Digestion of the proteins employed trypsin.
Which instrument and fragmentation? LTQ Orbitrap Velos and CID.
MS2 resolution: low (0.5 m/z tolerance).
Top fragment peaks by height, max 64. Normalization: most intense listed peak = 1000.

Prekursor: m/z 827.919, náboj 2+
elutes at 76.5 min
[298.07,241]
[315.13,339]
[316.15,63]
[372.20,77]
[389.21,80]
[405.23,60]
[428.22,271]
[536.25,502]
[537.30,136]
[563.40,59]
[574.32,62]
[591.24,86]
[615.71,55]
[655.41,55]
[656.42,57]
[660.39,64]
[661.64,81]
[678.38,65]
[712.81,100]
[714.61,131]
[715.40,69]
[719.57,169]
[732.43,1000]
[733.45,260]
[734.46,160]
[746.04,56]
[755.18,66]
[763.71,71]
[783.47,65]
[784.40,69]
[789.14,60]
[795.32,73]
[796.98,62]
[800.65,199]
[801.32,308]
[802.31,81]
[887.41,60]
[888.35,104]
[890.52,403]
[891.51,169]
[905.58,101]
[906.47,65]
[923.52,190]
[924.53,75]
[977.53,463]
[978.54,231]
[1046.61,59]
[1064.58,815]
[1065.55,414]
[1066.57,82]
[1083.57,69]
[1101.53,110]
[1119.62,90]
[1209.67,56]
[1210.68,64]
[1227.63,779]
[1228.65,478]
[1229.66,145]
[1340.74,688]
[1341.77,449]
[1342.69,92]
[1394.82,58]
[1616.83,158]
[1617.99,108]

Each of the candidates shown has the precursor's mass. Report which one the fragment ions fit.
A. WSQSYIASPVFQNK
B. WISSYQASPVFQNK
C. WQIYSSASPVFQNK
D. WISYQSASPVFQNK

C, which is WQIYSSASPVFQNK. Matched b and y ion counts: 8 for A, 10 for B, 16 for C and 10 for D.

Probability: 99%
Annotated peaks: 298.07 b2-NH3 | 315.13 b2 | 372.20 y3-NH3 | 389.21 y3 | 428.22 b3 | 536.25 y4 | 537.30 y4 13C | 563.40 a4 | 574.32 b4-NH3 | 591.24 b4 | 660.39 b5-H2O | 678.38 b5 | 732.43 y6 | 733.45 y6 13C | 890.52 y8 | 891.51 y8 13C | 905.58 b8-H2O | 923.52 b8 | 924.53 b8 13C | 977.53 y9 | 978.54 y9 13C | 1046.61 y10-H2O | 1064.58 y10 | 1065.55 y10 13C | 1101.53 b10-H2O | 1119.62 b10 | 1209.67 y11-H2O | 1210.68 y11-NH3 | 1227.63 y11 | 1228.65 y11 13C | 1340.74 y12 | 1341.77 y12 13C | 1394.82 b12